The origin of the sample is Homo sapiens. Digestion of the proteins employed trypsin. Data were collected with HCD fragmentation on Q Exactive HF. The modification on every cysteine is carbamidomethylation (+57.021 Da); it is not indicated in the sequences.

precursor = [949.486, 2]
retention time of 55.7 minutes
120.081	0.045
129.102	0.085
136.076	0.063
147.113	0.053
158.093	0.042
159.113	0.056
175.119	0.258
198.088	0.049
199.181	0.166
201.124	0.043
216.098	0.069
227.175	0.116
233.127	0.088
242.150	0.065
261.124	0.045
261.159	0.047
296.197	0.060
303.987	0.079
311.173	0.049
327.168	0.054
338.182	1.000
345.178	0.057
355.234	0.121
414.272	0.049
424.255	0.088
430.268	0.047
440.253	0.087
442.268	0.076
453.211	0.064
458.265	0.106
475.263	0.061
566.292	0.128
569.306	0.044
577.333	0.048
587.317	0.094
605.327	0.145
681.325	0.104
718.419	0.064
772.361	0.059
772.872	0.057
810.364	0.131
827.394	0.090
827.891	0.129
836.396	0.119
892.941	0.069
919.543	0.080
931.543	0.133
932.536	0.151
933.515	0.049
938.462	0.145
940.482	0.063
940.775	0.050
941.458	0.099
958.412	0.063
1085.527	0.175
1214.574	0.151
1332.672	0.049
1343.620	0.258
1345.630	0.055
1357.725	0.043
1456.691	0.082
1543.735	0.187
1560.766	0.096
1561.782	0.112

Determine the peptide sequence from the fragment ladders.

Charge 2+ and m/z 949.486 put the neutral mass of the precursor at 1896.957 Da.

Stepping through the y ions from the C-terminus, beginning from water plus a proton (19.018):
y1 175.119: +156.101 = R
y2 338.182: +163.063 = Y
y3 453.211: +115.029 = D
y4 566.292: +113.081 = L/I
y5 681.325: +115.033 = D
y6 810.364: +129.039 = E
y7 938.462: +128.098 = K
y8 1085.527: +147.065 = F
y9 1214.574: +129.047 = E
y10 1343.620: +129.046 = E
y11 1456.691: +113.071 = L/I
y12 1543.735: +87.044 = S
Remainder from the last y ion to MH+: 354.23 = an unresolved gap

Take a proton (1.007) as the start and read the b series from the N-terminus:
b2 227.175: +226.168 = a gap consistent with L/I + L/I
b3 355.234: +128.059 = Q
b4 442.268: +87.034 = S
b? 1332.672: +890.404 = an unresolved gap
b? 1560.766: +228.094 = a gap, perhaps D + L/I, or E + V, or M + P, or N + N
Gap between the last b ion and the whole peptide (MH+, less water): 319.19 = an unresolved gap

From these steps alone: [226.168 Da]QSLEEFKEDLDYR. Read L as L or I.

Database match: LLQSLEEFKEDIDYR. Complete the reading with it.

226.168 Da is LL, whose residues add up to 226.168.
The whole peptide comes to 1896.947 Da, against 1896.957 measured.

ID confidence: 99%
What each peak is: y1 +R 175.119 | y2 +Y 338.182 | y3 +D 453.211 | y4 +I 566.292 | y5 +D 681.325 | y6 +E 810.364 | y7 +K 938.462 | y8 +F 1085.527 | y9 +E 1214.574 | y10 +E 1343.620 | y11 +L 1456.691 | y12 +S 1543.735 | y12(2+) 772.361 | y13(2+) +Q 836.396 | y14(2+) +L 892.941 | b2 +LL 227.175 | b3 +Q 355.234 | b4 +S 442.268 | b11 1332.672 | b13 +ID 1560.766 | y1-17 158.093 | y13-18(2+) 827.394 | y13-17(2+) 827.891 | b4-18 424.255 | a2 199.181 | a4 414.272 | prec-18(2+) 940.482 | int(QS-18) 198.088 | int(SL) 201.124 | int(QS) 216.098 | int(LQ) 242.150 | Imm-F 120.081 | Imm-Y 136.076 | b13 M+1 1561.782